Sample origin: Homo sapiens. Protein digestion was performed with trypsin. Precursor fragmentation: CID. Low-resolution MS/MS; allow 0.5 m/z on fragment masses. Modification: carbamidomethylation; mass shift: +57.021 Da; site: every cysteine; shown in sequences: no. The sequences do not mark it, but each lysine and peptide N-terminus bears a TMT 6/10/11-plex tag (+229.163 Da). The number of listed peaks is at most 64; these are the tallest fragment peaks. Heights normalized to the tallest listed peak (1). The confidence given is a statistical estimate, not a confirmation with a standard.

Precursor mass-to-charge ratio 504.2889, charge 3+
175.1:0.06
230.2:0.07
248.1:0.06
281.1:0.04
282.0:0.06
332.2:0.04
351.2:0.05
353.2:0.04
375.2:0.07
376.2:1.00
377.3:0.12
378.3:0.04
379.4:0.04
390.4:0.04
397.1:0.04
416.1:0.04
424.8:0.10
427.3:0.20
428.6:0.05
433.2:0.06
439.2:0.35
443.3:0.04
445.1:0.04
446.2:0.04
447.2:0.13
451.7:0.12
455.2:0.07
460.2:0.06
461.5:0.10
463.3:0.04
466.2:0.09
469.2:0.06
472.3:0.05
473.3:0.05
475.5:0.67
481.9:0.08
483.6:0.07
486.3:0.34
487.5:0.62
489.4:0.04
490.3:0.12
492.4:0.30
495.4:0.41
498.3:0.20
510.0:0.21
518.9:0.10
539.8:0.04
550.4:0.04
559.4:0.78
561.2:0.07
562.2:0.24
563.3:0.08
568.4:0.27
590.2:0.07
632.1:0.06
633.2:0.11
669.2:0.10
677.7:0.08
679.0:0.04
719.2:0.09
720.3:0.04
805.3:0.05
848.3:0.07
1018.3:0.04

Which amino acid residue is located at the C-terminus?
Lysine (K).

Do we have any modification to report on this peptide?
No modifications to list.

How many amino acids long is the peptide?
The peptide has 9 residues.

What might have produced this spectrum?
NVFEETSVK
Posterior probability: 99%
Lower-ranked matches: none close

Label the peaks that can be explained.
332.2 (y4(2+)), 376.2 (y1), 377.3 (y1 iso1), 424.8 (b5(2+)), 443.3 (b2), 461.5 (y6(2+)), 466.2 (b6-H2O(2+)), 475.5 (b6(2+) or y2), 498.3 (parent-H2O(3+)), 510.0 (b7-H2O(2+)), 518.9 (b7(2+)), 559.4 (b8-H2O(2+)), 562.2 (y3 or a3), 568.4 (b8(2+)), 590.2 (b3), 719.2 (b4), 720.3 (b4 iso1), 848.3 (b5)

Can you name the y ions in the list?
y1, y4 and y6.

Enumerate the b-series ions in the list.
b2, b3, b4, b5, b7 and b8.

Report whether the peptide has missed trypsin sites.
No missed sites.

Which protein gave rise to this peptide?
Epidermal growth factor receptor substrate 15 (EPS15, P42566), residues 755 to 763.